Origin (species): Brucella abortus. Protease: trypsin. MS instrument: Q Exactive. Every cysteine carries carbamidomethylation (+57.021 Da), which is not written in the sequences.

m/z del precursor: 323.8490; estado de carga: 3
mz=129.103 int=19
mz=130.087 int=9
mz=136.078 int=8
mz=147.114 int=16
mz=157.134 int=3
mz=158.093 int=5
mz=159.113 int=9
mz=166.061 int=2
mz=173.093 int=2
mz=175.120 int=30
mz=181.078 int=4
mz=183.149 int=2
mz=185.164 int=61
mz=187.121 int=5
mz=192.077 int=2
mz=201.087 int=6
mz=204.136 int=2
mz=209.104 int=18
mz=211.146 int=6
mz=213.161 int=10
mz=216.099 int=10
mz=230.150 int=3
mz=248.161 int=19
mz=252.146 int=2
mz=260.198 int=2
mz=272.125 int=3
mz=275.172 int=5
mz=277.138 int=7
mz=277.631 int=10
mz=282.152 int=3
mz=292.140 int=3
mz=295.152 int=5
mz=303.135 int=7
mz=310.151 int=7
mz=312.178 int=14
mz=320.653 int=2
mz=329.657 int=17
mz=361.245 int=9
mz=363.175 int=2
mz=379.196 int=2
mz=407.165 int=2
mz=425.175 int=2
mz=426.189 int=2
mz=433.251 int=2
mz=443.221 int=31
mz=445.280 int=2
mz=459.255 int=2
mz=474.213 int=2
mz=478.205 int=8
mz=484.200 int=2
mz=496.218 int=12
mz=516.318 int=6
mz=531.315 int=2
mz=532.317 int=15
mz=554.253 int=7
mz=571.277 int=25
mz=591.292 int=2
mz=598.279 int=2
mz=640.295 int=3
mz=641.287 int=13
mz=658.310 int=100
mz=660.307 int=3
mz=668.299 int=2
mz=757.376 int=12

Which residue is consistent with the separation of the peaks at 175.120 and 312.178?
Subtraction gives 137.058, which matches the residue mass of histidine (H) (137.059).

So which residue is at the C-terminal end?
Arginine, R.

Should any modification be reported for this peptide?
None.

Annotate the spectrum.
y1 +R = 175.12; y2 +H = 312.18; y3 +M = 443.22; y4 +Q = 571.28; y5 +S = 658.31; y5^2 = 329.66; y6 +V = 757.38; y6^2 = 379.20; b2 +VI = 213.16; y1-17 = 158.09; y2-17 = 295.15; y3-17 = 426.19; y4-17 = 554.25; y4-17^2 = 277.63; y5-18 = 640.30; y5-17 = 641.29; y5-18^2 = 320.65; a2 = 185.16; int SQ = 216.10; int SQMH = 484.20

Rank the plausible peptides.
VIVSQMHR (firm, 99%)